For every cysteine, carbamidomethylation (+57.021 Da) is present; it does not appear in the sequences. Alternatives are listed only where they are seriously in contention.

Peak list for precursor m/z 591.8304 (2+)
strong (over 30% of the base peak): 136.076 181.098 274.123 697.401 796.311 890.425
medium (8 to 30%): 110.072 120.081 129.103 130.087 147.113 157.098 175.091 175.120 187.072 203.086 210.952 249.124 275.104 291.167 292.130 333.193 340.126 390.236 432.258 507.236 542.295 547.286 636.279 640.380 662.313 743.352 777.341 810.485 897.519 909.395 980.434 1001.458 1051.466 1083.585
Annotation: y1 at 147.11 | y3 at 291.17 | y4 at 390.24 | y6 at 640.38 | y7 at 697.40 | y8 at 810.49 | y9 at 897.52 | y11 at 1083.59 | y11++ at 542.30 | b2 at 157.10 | y1-NH3 at 130.09 | a2 at 129.10 | immonium H at 110.07
Leading candidate: VGESLGHIVGSK, 0.99
Chemical formula: C51H87N15O17
Theoretical neutral mass: 1181.6404 Da
Precursor error: +4.9 ppm
Share of listed intensity explained: 27%
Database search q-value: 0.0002
Protein: Phosphatidylserine decarboxylase proenzyme, mitochondrial (Pisd, Q9VCE0)
Probably mixed in: MAALCEGMSGR/2 at m/z 591.76, with y1 at 175.12 | b2 at 203.09 | b3 at 274.12 | y5 at 507.24 | y6 at 636.28 | y7 at 796.31 | y8 at 909.40 | y9 at 980.43 | y10 at 1051.47

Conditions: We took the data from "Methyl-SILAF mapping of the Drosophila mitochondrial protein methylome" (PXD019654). Organism(s): Drosophila melanogaster. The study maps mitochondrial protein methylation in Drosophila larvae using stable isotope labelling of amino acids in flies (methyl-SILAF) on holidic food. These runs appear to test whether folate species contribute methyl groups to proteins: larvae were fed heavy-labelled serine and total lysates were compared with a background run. The protease here was trypsin. The data were collected using HCD fragmentation.